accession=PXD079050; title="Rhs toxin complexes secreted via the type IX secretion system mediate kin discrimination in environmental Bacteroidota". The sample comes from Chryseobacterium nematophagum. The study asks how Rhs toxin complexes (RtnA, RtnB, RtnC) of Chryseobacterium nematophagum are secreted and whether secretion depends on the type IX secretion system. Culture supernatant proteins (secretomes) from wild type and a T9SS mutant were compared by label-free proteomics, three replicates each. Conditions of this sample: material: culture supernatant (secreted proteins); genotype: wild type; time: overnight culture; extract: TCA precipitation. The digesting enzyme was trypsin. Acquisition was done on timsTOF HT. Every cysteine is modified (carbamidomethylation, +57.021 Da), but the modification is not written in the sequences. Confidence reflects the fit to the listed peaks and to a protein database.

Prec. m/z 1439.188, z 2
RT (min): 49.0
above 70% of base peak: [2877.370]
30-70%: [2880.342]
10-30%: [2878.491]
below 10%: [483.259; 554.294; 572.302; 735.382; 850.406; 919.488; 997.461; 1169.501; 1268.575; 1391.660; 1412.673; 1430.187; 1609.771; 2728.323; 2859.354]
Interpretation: IATNTAYDFGDVPVSYDQPTGALYAAR via the M+1 peak
P(correct): 65%
Other possibilities: IATNTAYDFGDVPVSYDQ[+0.9840]PTGALYAAR (prob. 5%); LATNTAYDFGDVPVSYDQ[+0.9840]PTGALYAAR (prob. 5%)
Measured neutral mass: 2876.361 Da (M+1 peak)
Peak identities, assuming the first: 483.259 = b5-18 | 554.294 = b6-18 | 572.302 = b6 | 735.382 = b7 | 850.406 = b8 | 919.488 = y9 | 997.461 = b9 | 1169.501 = b11 | 1268.575 = b12 | 1412.673 = y13 | 1430.187 = parent-17^2